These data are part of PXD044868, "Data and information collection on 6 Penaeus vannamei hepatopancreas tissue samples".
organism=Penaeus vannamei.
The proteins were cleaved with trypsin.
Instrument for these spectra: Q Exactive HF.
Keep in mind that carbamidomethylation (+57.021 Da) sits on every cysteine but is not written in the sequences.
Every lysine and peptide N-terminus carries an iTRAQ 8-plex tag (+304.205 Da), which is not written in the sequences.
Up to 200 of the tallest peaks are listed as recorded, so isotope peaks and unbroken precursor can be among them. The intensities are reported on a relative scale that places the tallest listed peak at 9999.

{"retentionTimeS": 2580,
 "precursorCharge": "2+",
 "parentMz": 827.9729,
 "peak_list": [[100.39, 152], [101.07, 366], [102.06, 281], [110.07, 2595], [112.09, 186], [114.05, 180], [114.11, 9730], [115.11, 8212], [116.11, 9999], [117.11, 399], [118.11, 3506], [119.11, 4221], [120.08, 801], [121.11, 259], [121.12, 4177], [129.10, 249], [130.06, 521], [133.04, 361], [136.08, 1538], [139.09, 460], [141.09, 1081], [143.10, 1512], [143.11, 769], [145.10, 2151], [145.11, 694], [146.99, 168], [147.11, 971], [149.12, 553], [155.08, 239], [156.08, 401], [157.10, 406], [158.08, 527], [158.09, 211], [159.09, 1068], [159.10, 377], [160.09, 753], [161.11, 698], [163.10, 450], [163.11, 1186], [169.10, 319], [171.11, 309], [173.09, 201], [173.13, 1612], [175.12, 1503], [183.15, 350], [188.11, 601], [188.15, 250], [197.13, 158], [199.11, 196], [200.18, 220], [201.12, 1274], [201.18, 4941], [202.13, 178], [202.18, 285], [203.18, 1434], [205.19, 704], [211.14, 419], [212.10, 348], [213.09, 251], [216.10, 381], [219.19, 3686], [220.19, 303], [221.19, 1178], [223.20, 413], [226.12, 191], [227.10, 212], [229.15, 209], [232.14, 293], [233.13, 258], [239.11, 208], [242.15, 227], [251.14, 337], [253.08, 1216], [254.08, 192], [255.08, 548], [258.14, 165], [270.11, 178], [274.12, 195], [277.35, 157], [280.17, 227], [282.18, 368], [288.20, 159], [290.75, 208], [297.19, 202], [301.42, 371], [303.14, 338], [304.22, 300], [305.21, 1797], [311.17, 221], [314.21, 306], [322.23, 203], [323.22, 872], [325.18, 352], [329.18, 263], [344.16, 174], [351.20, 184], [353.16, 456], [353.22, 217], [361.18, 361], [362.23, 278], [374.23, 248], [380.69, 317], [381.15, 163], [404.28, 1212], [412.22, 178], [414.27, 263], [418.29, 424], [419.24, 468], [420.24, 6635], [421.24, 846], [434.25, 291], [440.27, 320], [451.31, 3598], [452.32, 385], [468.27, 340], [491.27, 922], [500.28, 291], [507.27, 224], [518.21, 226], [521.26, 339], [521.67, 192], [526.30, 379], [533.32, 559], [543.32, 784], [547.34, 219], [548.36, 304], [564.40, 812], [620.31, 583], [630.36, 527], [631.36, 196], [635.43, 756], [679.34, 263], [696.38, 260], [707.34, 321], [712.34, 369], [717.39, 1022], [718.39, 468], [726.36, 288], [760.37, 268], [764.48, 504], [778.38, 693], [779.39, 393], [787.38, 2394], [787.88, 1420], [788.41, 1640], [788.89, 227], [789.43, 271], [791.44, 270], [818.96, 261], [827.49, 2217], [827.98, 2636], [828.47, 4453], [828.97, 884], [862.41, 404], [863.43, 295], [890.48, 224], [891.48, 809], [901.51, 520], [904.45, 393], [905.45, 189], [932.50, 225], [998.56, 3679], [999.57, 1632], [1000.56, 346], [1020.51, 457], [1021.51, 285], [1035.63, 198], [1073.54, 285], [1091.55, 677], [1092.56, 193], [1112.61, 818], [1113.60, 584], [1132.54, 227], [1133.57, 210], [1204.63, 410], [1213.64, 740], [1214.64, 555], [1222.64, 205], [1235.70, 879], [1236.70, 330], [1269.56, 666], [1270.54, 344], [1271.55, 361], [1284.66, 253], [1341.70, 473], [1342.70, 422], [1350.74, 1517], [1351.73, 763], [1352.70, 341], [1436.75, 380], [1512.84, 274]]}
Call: N(+0.98)AESAIEALK
Probability correct: 99%
Molecular formula: C58[13C]14H123N17[15N]2O24 | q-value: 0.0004 | Observed mass: 1653.931 Da | Stretches of unproven order: none
Peak assignments:
ion	m/z
imm(E)	102.06
reporter	114.11
reporter	115.11
reporter	116.11
reporter	117.11
reporter	118.11
reporter	119.11
reporter	121.11
reporter	121.12
tag ion	305.21
b1	420.24
b1 M+1	421.24
y1	451.31
y1 M+1	452.32
b2	491.27
y2	564.40
b3	620.31
y3	635.43
b4	707.34
b5-H2O	760.37
y4	764.48
b5	778.38
b5 M+1	779.39
parent-H2O^2+	818.96
b7	1020.51
b7 M+1	1021.51
y7	1035.63
b8-H2O	1073.54
b8	1091.55
b8 M+1	1092.56
b9	1204.63
y9	1235.70
y9 M+1	1236.70